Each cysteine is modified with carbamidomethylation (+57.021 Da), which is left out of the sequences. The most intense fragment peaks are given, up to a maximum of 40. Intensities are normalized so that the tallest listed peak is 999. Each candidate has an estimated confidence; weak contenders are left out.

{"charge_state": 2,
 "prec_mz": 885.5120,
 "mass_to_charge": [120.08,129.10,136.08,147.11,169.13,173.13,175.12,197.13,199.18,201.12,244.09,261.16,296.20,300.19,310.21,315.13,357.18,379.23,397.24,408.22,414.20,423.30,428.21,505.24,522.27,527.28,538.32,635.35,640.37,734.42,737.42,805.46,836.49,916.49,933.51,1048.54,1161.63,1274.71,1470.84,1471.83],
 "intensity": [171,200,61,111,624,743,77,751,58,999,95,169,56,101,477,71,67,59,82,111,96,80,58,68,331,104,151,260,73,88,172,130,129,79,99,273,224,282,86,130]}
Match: SIVPVLLDQAVINFNK [99%]
Formula: C82H136N20O23
Theoretical neutral mass: 1769.0087 Da
Bond coverage: 14 of 15
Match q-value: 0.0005
Precursor neutral mass: 1769.009 Da
Order not shown by the fragments: S1-I2
Fragment annotation: 147.11 [y1]; 261.16 [y2]; 408.22 [y3]; 522.27 [y4]; 635.35 [y5]; 734.42 [y6]; 805.46 [y7]; 933.51 [y8]; 1048.54 [y9]; 1161.63 [y10]; 1274.71 [y11]; 1470.84 [y13]; 201.12 [b2]; 300.19 [b3]; 397.24 [b4]; 129.10 [y1-H2O]; 505.24 [y4-NH3]; 916.49 [y8-NH3]; 379.23 [b4-H2O]; 173.13 [a2]; 169.13 [internal VP-CO]; 197.13 [internal VP]; 244.09 [internal DQ]; 296.20 [internal VPV]; 310.21 [internal IVP]; 315.13 [internal DQA]; 357.18 [internal LDQ]; 414.20 [internal DQAV]; 423.30 [internal PVLL]; 428.21 [internal LDQA]; 538.32 [internal PVLLD]; 120.08 [F immonium]; 1471.83 [y13 13C]

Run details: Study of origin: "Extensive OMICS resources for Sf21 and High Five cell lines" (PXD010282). Species listed for the study: Spodoptera frugiperda and Trichoplusia ni. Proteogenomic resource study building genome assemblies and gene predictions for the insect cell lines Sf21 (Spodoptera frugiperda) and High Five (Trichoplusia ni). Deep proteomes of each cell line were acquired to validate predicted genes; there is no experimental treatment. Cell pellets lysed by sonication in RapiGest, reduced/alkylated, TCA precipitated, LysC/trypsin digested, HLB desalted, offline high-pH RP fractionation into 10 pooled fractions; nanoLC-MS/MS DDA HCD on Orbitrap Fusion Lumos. The sample: strain: Sf21; material: cells; extract: tryptic peptides, high pH reversed-phase prefractionated; method: MaxQuant Andromeda peak list, HCD FTMS. For digestion, trypsin was used. The software merged each recognised isotope cluster into one peak at charge 1.